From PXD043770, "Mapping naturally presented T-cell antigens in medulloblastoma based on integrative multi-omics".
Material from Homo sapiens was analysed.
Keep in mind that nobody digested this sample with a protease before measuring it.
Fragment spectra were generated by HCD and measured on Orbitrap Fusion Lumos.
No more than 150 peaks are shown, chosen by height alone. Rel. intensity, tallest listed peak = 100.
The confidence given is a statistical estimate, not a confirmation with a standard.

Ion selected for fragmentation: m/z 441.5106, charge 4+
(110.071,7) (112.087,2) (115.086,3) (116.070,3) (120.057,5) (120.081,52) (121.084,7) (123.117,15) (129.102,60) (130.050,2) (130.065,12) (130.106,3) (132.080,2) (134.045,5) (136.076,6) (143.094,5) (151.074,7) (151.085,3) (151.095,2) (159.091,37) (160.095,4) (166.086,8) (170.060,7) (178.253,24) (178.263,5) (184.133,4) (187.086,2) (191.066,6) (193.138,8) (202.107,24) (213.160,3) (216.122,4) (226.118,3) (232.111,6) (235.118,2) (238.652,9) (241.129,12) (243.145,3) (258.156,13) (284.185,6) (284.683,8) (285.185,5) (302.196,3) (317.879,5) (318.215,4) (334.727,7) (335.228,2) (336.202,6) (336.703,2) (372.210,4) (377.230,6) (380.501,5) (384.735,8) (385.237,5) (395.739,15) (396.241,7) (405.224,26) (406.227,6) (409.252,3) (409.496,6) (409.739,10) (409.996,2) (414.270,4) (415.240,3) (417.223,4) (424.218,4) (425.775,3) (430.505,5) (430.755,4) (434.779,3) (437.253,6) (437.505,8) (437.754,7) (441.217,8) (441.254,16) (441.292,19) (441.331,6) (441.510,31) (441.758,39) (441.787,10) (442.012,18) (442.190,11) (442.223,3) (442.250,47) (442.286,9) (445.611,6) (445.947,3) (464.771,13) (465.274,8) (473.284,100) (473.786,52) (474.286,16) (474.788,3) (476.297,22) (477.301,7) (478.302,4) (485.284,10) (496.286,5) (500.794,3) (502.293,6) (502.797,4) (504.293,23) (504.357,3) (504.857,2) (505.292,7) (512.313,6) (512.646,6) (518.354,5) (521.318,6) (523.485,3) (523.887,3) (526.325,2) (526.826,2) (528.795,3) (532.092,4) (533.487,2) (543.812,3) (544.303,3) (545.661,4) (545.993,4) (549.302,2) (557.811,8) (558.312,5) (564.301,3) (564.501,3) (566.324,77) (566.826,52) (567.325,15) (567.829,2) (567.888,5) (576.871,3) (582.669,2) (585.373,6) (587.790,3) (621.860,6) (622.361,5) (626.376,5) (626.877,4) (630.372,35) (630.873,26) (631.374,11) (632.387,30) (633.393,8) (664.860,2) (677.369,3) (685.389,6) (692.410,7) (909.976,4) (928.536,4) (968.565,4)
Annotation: 692.410 = y5, 473.284 = y7++ +PR, 566.324 = y8++ +W, 630.372 = y9++ +K, 258.156 = b2 +TR, 405.224 = b3 +F, 504.293 = b4 +V, 632.387 = b5 +K, 409.739 = b6++ +W, 130.050 = y1-NH3, 928.536 = y7-NH3, 464.771 = y7-NH3++, 557.811 = y8-NH3++, 621.860 = y9-NH3++, 241.129 = b2-NH3, 377.230 = a3, 476.297 = a4, 437.253 = precursor-NH3++++, 441.510 = precursor++++, 417.223 = PRY internal, 112.087 = imm R-NH3, 120.081 = imm F, 136.076 = imm Y, 159.091 = imm W, 121.084 = imm F iso1, 160.095 = imm W iso1, 406.227 = b3 iso1, 437.505 = precursor-NH3++++ iso1, 437.754 = precursor-NH3++++ iso2, 441.758 = precursor++++ iso1, 442.012 = precursor++++ iso2, 465.274 = y7-NH3++ iso1, 473.786 = y7++ iso1, 474.286 = y7++ iso2, 474.788 = y7++ iso3, 477.301 = a4 iso1, 478.302 = a4 iso2, 505.292 = b4 iso1, 558.312 = y8-NH3++ iso1, 566.826 = y8++ iso1, 567.325 = y8++ iso2, 567.829 = y8++ iso3, 622.361 = y9-NH3++ iso1, 630.873 = y9++ iso1, 631.374 = y9++ iso2, 633.393 = b5 iso1
Candidates:
#1 TRFVKWPRYIRLQ [very strong]
Elemental formula: C84H131N25O17
Calculated mass: 1762.0155 Da
Explained intensity: 56%
Protein: Large ribosomal subunit protein eL8 (RPL7A, P62424)
Protein positions: 52-64
Taxon: Homo sapiens
Observed mass: 1762.013 Da
Stretches of unproven order: T1-R2, P7-R8, Y9-Q13